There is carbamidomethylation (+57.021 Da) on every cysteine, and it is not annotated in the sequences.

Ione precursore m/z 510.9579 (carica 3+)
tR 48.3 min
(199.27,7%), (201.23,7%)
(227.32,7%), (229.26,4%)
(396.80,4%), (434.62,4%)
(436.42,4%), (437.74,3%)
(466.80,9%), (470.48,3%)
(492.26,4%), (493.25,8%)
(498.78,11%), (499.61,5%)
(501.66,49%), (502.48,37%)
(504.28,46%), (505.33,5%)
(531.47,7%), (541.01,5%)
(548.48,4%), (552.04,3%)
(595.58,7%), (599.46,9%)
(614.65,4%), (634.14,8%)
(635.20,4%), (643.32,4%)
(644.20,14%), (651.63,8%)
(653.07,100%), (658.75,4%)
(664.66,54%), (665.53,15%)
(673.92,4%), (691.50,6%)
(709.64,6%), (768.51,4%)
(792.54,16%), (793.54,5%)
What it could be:
1. LLDSVPPTAISHFK[Label:13C(6)] 0.45
2. something else 0.55
Assignments:
653.07 y12++
504.28 b10++
792.54 y7-NH3
644.20 y12-H2O++ or y12-NH3++
493.25 y9-H2O++
227.32 b2
595.58 y11++
199.27 a2
709.64 y13++
793.54 y7-NH3 isotope
552.04 y10++

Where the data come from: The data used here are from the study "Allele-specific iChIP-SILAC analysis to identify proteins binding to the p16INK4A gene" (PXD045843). The sample was sourced from Homo sapiens. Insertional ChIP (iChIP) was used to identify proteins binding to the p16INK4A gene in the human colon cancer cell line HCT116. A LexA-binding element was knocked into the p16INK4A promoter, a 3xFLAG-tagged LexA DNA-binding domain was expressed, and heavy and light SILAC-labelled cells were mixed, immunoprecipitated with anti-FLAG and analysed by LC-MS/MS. Conditions of this sample: strain: HCT116; material: cells; treatment: anti-FLAG immunoprecipitation (iChIP of p16INK4A locus). Cleaved with trypsin. The mass spectrometer used was LTQ Orbitrap Velos, with CID as the fragmentation method. Fragment tolerance: 0.5 m/z.